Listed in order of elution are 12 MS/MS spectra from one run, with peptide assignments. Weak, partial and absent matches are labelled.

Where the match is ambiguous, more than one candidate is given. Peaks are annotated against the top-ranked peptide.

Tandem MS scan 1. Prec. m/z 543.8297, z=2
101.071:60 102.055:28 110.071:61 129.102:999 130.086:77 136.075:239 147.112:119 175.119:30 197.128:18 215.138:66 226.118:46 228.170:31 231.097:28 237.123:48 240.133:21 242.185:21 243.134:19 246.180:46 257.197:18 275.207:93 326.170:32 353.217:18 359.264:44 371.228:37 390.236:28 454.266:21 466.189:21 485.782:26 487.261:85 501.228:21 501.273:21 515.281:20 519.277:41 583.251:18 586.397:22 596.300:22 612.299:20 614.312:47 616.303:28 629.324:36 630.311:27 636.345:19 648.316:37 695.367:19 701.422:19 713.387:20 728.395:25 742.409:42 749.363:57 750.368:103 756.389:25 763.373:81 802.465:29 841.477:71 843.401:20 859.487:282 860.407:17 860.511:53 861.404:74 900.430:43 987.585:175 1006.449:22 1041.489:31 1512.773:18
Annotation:
m/z 147.112: y1+ +K
m/z 246.180: y2+ +V
m/z 359.264: y3+ +L
m/z 586.397: y5+ +QV
m/z 701.422: y6+ +D
m/z 802.465: y7+ +T
m/z 859.487: y8+ +G
m/z 987.585: y9+ +K
m/z 228.170: b2+ +VK
m/z 629.324: b6+
m/z 728.395: b7+ +V
m/z 841.477: b8+ +L
m/z 129.102: y1-H2O+
m/z 130.086: y1-NH3+
m/z 485.782: y9-NH3++
m/z 612.299: b6-NH3+
m/z 257.197: a3+
m/z 101.071: Q immonium
Sequence: VKGTDQVLVK
Reliability: 0.99
Explained intensity: 53%
Bonds covered: 9 of 9
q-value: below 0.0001
Neutral mass: 1085.645 Da
Likely co-fragmented peptide: IKELTYQTEEDKK [z=3] - b2+ 242.185, y2+ 275.207, b3+ 371.228, y3+ 390.236, y4+ 519.277, y5+ 648.316, y6+ 749.363

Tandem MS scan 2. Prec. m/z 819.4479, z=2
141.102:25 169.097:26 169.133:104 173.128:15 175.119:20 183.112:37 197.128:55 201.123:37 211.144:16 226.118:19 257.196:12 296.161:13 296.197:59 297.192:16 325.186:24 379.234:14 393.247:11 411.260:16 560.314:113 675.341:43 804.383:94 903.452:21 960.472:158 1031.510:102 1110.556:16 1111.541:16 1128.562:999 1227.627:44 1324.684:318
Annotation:
m/z 175.119: y1+ +R
m/z 560.314: y5+
m/z 675.341: y6+ +D
m/z 804.383: y7+ +E
m/z 903.452: y8+ +V
m/z 960.472: y9+ +G
m/z 1031.510: y10+ +A
m/z 1128.562: y11+ +P
m/z 1227.627: y12+ +V
m/z 1324.684: y13+ +P
m/z 201.123: b2+ +VT
m/z 411.260: b4+ +IP
m/z 1110.556: y11-H2O+
m/z 1111.541: y11-NH3+
m/z 183.112: b2-H2O+
m/z 296.197: b3-H2O+
m/z 393.247: b4-H2O+
m/z 173.128: a2+
m/z 141.102: internal-PA-CO
m/z 169.097: internal-PA
m/z 169.133: internal-PV-CO
m/z 197.128: internal-PV
m/z 211.144: internal-IP
m/z 226.118: internal-PAG
m/z 325.186: internal-VPAG
Sequence: VTIPVPAGVEDGQTVR
Reliability: 0.99
Explained intensity: 98%
Bonds covered: 11 of 15
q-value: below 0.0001
Neutral mass: 1636.881 Da

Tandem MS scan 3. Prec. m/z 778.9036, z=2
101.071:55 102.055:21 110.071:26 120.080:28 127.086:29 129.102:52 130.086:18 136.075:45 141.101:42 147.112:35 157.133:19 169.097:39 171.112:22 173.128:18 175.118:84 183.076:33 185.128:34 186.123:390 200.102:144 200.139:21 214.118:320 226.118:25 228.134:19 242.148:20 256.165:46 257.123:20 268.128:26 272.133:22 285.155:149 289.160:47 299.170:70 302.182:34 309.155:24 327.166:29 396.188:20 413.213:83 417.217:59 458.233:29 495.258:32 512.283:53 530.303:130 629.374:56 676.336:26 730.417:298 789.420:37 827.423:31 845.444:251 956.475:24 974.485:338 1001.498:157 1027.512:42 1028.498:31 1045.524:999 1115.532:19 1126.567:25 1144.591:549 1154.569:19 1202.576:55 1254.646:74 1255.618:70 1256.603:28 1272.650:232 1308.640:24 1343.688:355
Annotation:
m/z 175.118: y1+ +R
m/z 289.160: y2+ +N
m/z 417.217: y3+ +Q
m/z 530.303: y4+ +L
m/z 629.374: y5+ +V
m/z 730.417: y6+ +T
m/z 845.444: y7+ +D
m/z 974.485: y8+ +E
m/z 1045.524: y9+ +A
m/z 1144.591: y10+ +V
m/z 1272.650: y11+ +Q
m/z 1343.688: y12+ +A
m/z 214.118: b2+ +NV
m/z 285.155: b3+ +A
m/z 413.213: b4+ +Q
m/z 512.283: b5+ +V
m/z 272.133: y2-NH3+
m/z 956.475: y8-H2O+
m/z 1028.498: y9-NH3+
m/z 1254.646: y11-H2O+
m/z 1255.618: y11-NH3+
m/z 268.128: b3-NH3+
m/z 396.188: b4-NH3+
m/z 495.258: b5-NH3+
m/z 186.123: a2+
m/z 171.112: internal-VA
m/z 200.102: internal-AQ
m/z 200.139: internal-QV-CO
m/z 228.134: internal-QV
m/z 242.148: internal-LQ
m/z 299.170: internal-VAQ
m/z 101.071: Q immonium
m/z 102.055: E immonium
Sequence: NVAQVAEDTVLQNR
Reliability: 0.99
Explained intensity: 82%
Bonds covered: 12 of 13
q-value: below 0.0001
Neutral mass: 1555.793 Da

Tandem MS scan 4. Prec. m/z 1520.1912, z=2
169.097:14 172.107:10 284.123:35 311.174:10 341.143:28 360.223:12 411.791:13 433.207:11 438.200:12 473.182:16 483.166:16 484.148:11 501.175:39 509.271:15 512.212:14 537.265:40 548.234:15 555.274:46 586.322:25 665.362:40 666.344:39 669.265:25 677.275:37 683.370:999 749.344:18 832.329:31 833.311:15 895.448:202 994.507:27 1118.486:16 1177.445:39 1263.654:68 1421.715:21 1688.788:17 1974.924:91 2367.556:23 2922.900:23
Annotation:
m/z 360.223: y3+ +NVK
m/z 586.322: y5+ +PE
m/z 683.370: y6+ +P
m/z 895.448: y8+ +PD
m/z 994.507: y9+ +V
m/z 1263.654: y12+ +PAT
m/z 1421.715: y14+ +SA
m/z 501.175: b5+
m/z 669.265: b7+ +PA
m/z 832.329: b8+ +Y
m/z 1177.445: b11+ +TDE
m/z 665.362: y6-H2O+
m/z 666.344: y6-NH3+
m/z 1974.924: y19-NH3+
m/z 483.166: b5-H2O+
m/z 473.182: a5+
m/z 169.097: internal-PA
m/z 284.123: internal-PGE
m/z 341.143: internal-PEN
m/z 433.207: internal-PAYT
m/z 438.200: internal-PPEN
m/z 537.265: internal-PPENV
m/z 548.234: internal-PAYTD
m/z 677.275: internal-PAYTDE
Sequence: C[Carbamidomethyl]GPGEPAYTDEPVNMSAPATVPDPPENVK
Reliability: 0.90
Explained intensity: 89%
Bonds covered: 11 of 28
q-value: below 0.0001
Neutral mass: 3038.368 Da

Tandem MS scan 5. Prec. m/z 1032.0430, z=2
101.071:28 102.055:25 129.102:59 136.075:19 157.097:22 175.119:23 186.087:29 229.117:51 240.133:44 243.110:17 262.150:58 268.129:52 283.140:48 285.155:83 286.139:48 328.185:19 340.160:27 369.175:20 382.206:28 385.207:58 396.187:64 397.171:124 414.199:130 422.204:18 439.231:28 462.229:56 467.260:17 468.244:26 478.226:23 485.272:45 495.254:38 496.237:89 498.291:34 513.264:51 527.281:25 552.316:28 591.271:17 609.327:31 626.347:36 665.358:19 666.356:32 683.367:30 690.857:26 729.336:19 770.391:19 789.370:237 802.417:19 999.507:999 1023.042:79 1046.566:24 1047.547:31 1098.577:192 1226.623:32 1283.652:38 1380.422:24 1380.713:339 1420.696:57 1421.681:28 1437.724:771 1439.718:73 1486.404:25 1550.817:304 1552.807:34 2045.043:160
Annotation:
m/z 175.119: y1+ +R
m/z 262.150: y2+ +S
m/z 462.229: y4+ +AE
m/z 591.271: y5+ +E
m/z 789.370: y7+ +PT
m/z 999.507: y9+ +PL
m/z 1098.577: y10+ +V
m/z 1226.623: y11+ +Q
m/z 1283.652: y12+ +G
m/z 1380.713: y13+ +P
m/z 690.857: y13++
m/z 1437.724: y14+ +G
m/z 1550.817: y15+ +L
m/z 186.087: b2+ +QG
m/z 285.155: b3+ +V
m/z 414.199: b4+ +E
m/z 513.264: b5+ +V
m/z 626.347: b6+ +L
m/z 683.367: b7+ +G
m/z 1420.696: y14-NH3+
m/z 268.129: b3-NH3+
m/z 396.187: b4-H2O+
m/z 397.171: b4-NH3+
m/z 495.254: b5-H2O+
m/z 496.237: b5-NH3+
m/z 609.327: b6-NH3+
m/z 665.358: b7-H2O+
m/z 1046.566: b11-H2O+
m/z 1047.547: b11-NH3+
m/z 101.071: a1+
m/z 485.272: a5+
m/z 1023.042: precursor-H2O++
m/z 129.102: internal-GV-CO
m/z 157.097: internal-GV
m/z 229.117: internal-VE
m/z 283.140: internal-PGQ
m/z 286.139: internal-GVE
m/z 328.185: internal-VEV
m/z 340.160: internal-GPGQ
m/z 382.206: internal-PGQV
m/z 385.207: internal-GVEV
m/z 102.055: E immonium
Sequence: QGVEVLGPGQVPLPTEAESR
Reliability: 0.99
Explained intensity: 86%
Bonds covered: 15 of 19
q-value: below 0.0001
Neutral mass: 2062.071 Da

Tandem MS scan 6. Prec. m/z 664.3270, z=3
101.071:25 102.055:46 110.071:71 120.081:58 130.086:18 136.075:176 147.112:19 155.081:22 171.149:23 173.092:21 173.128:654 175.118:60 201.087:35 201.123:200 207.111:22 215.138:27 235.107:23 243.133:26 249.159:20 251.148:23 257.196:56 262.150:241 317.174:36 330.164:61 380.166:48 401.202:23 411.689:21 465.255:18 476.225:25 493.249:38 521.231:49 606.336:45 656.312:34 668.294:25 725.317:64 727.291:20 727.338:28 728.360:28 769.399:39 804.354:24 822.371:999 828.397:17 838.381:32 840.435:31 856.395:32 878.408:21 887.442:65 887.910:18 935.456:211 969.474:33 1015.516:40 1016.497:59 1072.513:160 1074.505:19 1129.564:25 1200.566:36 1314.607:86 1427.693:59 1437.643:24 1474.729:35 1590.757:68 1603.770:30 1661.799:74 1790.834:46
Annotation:
m/z 175.118: y1+ +R
m/z 262.150: y2+ +S
m/z 521.231: y5+ +GSD
m/z 668.294: y6+ +F
m/z 725.317: y7+ +G
m/z 822.371: y8+ +P
m/z 411.689: y8++
m/z 935.456: y9+ +L
m/z 1072.513: y10+ +H
m/z 1200.566: y11+ +Q
m/z 1314.607: y12+ +N
m/z 1427.693: y13+ +L
m/z 1590.757: y14+ +Y
m/z 1661.799: y15+ +A
m/z 1790.834: y16+ +E
m/z 201.123: b2+ +SL
m/z 330.164: b3+ +E
m/z 401.202: b4+ +A
m/z 804.354: y8-H2O+
m/z 856.395: b16-H2O++
m/z 173.128: a2+
m/z 155.081: internal-PG
m/z 173.092: internal-EA-CO
m/z 201.087: internal-EA
m/z 207.111: internal-AY-CO
m/z 215.138: internal-LE-CO
m/z 235.107: internal-AY
m/z 243.133: internal-LE
m/z 251.148: internal-HL
m/z 380.166: internal-NQH
m/z 493.249: internal-LNQH
m/z 101.071: Q immonium
m/z 102.055: E immonium
m/z 110.071: H immonium
m/z 120.081: F immonium
m/z 136.075: Y immonium
Sequence: SLEAYLNQHLPGFGSDSR
Reliability: 0.99
Explained intensity: 82%
Bonds covered: 14 of 17
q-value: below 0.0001
Neutral mass: 1989.959 Da

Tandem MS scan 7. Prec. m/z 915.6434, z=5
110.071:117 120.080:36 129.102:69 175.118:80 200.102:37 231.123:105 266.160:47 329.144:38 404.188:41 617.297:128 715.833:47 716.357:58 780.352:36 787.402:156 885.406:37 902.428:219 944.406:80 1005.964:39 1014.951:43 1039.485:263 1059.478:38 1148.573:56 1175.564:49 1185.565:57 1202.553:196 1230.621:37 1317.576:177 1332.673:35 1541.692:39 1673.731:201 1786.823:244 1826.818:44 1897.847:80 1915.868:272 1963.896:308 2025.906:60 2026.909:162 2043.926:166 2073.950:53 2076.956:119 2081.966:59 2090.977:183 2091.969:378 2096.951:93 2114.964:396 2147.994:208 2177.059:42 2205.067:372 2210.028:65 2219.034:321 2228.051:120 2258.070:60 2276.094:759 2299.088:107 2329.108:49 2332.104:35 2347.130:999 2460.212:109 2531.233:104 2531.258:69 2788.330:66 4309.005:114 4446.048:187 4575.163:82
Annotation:
m/z 175.118: y1+ +R
m/z 404.188: y3+ +ND
m/z 617.297: y5+ +NV
m/z 787.402: y7+ +AV
m/z 902.428: y8+ +D
m/z 1039.485: y9+ +H
m/z 1202.553: y10+ +Y
m/z 1317.576: y11+ +D
m/z 715.833: y12++ +L
m/z 780.352: y13++ +E
m/z 1673.731: y14+ +N
m/z 1786.823: y15+ +L
m/z 1915.868: y16+ +E
m/z 2043.926: y17+ +Q
m/z 2114.964: y18+ +A
m/z 2228.051: y19+ +I
m/z 2299.088: y20+ +A
m/z 1185.565: y21++ +A
m/z 4309.005: y38+
m/z 4446.048: y39+ +H
m/z 266.160: b2+ +KH
m/z 944.406: b8+
m/z 2091.969: b18+
m/z 2205.067: b19+ +I
m/z 2276.094: b20+ +A
m/z 2347.130: b21+ +A
m/z 2460.212: b22+ +I
m/z 1230.621: b22++
m/z 2531.258: b23+ +A
m/z 2788.330: b25+ +QE
m/z 885.406: y8-NH3+
m/z 1541.692: y13-H2O+
m/z 1897.847: y16-H2O+
m/z 2025.906: y17-H2O+
m/z 2026.909: y17-NH3+
m/z 2096.951: y18-H2O+
m/z 2210.028: y19-H2O+
m/z 2081.966: y37-NH3++
m/z 2073.950: b18-H2O+
m/z 2258.070: b20-H2O+
m/z 2329.108: b21-H2O+
m/z 2177.059: a19+
m/z 200.102: internal-AQ
m/z 329.144: internal-AQE
m/z 110.071: H immonium
m/z 120.080: F immonium
Sequence: KHEAFESDLAAHQDRVEQIAAIAQELNELDYHDAVNVNDR
Reliability: 0.99
Explained intensity: 79%
Bonds covered: 22 of 39
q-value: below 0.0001
Neutral mass: 4573.181 Da

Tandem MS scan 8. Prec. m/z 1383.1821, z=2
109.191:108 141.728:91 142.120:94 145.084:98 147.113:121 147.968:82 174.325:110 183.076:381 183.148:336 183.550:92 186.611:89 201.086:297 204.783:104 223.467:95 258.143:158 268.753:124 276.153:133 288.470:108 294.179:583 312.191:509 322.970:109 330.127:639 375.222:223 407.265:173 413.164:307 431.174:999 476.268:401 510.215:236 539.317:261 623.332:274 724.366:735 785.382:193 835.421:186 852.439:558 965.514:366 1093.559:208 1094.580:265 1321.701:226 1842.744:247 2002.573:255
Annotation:
m/z 147.113: y1+ +K
m/z 276.153: y2+ +E
m/z 375.222: y3+ +V
m/z 476.268: y4+ +T
m/z 623.332: y5+ +F
m/z 852.439: y7+ +QT
m/z 965.514: y8+ +I
m/z 1321.701: y11+ +DLQ
m/z 201.086: b2+ +[Acetyl]-SA
m/z 330.127: b3+ +E
m/z 431.174: b4+ +T
m/z 258.143: y2-H2O+
m/z 835.421: y7-NH3+
m/z 183.076: b2-H2O+
m/z 413.164: b4-H2O+
m/z 510.215: b5-H2O+
m/z 294.179: internal-TPI-H2O
m/z 312.191: internal-TPI
m/z 539.317: internal-PITLN
Sequence: [Acetyl]-SAETPITLNMDTQDLQIQTFTVEK
Reliability: 0.90
Explained intensity: 65%
Bonds covered: 11 of 23
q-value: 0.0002
Neutral mass: 2764.350 Da

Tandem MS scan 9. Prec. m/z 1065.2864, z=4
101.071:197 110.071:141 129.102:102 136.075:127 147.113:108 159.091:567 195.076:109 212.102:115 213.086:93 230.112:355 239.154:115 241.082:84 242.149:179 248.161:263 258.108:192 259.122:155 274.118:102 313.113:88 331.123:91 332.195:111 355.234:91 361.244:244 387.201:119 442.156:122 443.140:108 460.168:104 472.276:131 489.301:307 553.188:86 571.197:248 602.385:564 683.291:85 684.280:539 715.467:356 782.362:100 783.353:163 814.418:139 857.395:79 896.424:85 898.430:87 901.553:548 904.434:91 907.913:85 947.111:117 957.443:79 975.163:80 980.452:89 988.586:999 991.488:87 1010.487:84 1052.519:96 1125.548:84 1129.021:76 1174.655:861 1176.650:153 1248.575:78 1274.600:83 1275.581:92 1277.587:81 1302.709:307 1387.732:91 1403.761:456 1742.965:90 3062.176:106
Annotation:
m/z 147.113: y1+ +K
m/z 248.161: y2+ +T
m/z 361.244: y3+ +I
m/z 489.301: y4+ +Q
m/z 602.385: y5+ +L
m/z 715.467: y6+ +I
m/z 901.553: y7+ +W
m/z 988.586: y8+ +S
m/z 1174.655: y9+ +W
m/z 1302.709: y10+ +Q
m/z 1403.761: y11+ +T
m/z 258.108: b2+ +QE
m/z 460.168: b4+ +SD
m/z 1052.519: b19++
m/z 129.102: y1-H2O+
m/z 472.276: y4-NH3+
m/z 241.082: b2-NH3+
m/z 442.156: b4-H2O+
m/z 443.140: b4-NH3+
m/z 571.197: b5-NH3+
m/z 683.291: b6-H2O+
m/z 684.280: b6-NH3+
m/z 782.362: b7-H2O+
m/z 783.353: b7-NH3+
m/z 896.424: b8-NH3+
m/z 1010.487: b9-NH3+
m/z 1274.600: b11-H2O+
m/z 1275.581: b11-NH3+
m/z 1125.548: b20-NH3++
m/z 1248.575: b22-NH3++
m/z 101.071: a1+
m/z 230.112: a2+
m/z 242.149: internal-QL
m/z 274.118: internal-WS
m/z 313.113: internal-SDQ-H2O
m/z 331.123: internal-SDQ
m/z 355.234: internal-ILQ
m/z 387.201: internal-SWI
m/z 110.071: H immonium
m/z 136.075: Y immonium
m/z 159.091: W immonium
Sequence: QESDQLVLNQHPASDKIEAYMDTLQTQWSWILQITK
Reliability: 0.90
Explained intensity: 81%
Bonds covered: 14 of 35
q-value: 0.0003
Neutral mass: 4257.116 Da

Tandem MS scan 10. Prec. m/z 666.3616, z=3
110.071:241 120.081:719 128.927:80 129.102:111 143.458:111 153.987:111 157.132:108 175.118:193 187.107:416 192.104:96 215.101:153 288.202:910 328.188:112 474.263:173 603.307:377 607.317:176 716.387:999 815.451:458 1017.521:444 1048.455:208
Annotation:
m/z 175.118: y1+ +R
m/z 288.202: y2+ +I
m/z 474.263: y4+ +AD
m/z 603.307: y5+ +E
m/z 716.387: y6+ +L
m/z 815.451: y7+ +V
m/z 215.101: b2+ +DV
m/z 328.188: b3+ +I
m/z 1017.521: b10-H2O+
m/z 187.107: a2+
m/z 110.071: H immonium
m/z 120.081: F immonium
Sequence: DVIIVHAGETFVLEADIR
Reliability: 0.90
Explained intensity: 84%
Bonds covered: 8 of 17
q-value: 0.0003
Neutral mass: 1996.063 Da

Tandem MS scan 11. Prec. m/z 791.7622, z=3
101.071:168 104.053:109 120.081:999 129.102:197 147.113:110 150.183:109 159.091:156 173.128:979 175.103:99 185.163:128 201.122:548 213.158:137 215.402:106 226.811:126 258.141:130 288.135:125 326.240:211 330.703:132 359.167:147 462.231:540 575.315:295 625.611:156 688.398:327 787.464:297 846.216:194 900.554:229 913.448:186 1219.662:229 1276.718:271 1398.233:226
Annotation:
m/z 147.113: y1+ +K
m/z 462.231: y3+ +WE
m/z 575.315: y4+ +I
m/z 688.398: y5+ +L
m/z 787.464: y6+ +V
m/z 900.554: y7+ +L
m/z 1276.718: y11+
m/z 201.122: b2+ +TV
m/z 129.102: y1-H2O+
m/z 258.141: y2-H2O+
m/z 173.128: a2+
m/z 185.163: internal-LV-CO
m/z 213.158: internal-LV
m/z 288.135: internal-VGM
m/z 326.240: internal-LVL
m/z 104.053: M immonium
m/z 120.081: F immonium
m/z 159.091: W immonium
Sequence: TVVGMAMFFIGFTALVLIWEK
Reliability: 0.90
Explained intensity: 76%
Bonds covered: 8 of 20
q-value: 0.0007
Neutral mass: 2372.265 Da

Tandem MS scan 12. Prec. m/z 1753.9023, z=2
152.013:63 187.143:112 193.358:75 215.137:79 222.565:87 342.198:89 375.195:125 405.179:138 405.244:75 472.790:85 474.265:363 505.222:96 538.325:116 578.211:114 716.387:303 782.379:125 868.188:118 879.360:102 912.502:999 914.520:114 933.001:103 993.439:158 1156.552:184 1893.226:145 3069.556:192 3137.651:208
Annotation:
m/z 375.195: y3+ +NNK
m/z 474.265: y4+ +V
m/z 716.387: y6+ +EI
m/z 912.502: y8+ +PV
m/z 215.137: b2+ +TI
m/z 187.143: a2+
m/z 342.198: internal-LVE
m/z 505.222: internal-IEFD
Sequence: TIEFDGEFAADVLVEFLLDLIEDPVEIVNNK
Reliability: 0.60
Neutral mass: 3505.790 Da

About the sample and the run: Sample: Mus musculus. Conditions of this sample: material: heart. Digested with trypsin. The measurements were made on Q Exactive.